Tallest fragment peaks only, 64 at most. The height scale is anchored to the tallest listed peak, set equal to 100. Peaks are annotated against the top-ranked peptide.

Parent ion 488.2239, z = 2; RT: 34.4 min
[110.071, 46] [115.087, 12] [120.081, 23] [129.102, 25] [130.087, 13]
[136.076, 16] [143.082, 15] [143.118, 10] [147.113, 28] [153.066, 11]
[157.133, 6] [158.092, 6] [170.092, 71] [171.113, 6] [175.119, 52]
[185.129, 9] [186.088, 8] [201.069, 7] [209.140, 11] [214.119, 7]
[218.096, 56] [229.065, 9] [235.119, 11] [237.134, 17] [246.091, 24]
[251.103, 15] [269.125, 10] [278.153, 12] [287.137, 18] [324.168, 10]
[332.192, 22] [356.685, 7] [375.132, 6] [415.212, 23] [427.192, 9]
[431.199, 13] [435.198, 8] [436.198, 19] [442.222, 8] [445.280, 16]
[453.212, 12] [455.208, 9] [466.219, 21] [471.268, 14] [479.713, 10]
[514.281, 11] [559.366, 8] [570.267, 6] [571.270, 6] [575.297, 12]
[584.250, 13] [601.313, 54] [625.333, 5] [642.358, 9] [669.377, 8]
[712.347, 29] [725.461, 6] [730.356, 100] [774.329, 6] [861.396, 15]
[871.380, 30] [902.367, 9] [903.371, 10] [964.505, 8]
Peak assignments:
147.113	y1
278.153	y2
415.212	y3
514.281	y4
601.313	y5
730.356	y6
861.396	y7
431.199	y7++
246.091	b2
375.132	b3
129.102	y1-H2O
130.087	y1-NH3
712.347	y6-H2O
229.065	b2-NH3
218.096	a2
479.713	prec-NH3++
209.140	internal-VH-CO
237.134	internal-VH
324.168	internal-SVH
453.212	internal-ESVH
455.208	internal-SVHM
110.071	imm(H)
Best hit: NMESVHMK - firm
Modifications: none; Molecular formula: C39H66N12O13S2; Calculated mass: 974.4314 Da; Mass error: +1.9 ppm; Bond coverage: 7 of 7; From protein: Coatomer subunit delta (Arcn1, Q5XJY5); Location: 270-277; Species: Mus musculus; Measured neutral mass: 974.433 Da; Termini: one end was not made by the enzyme

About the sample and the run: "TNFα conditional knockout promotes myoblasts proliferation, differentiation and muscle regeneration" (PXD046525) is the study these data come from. The sample material stems from Mus musculus. Digestion protease: trypsin. MS instrument: Orbitrap Exploris 480 | fragmentation: HCD.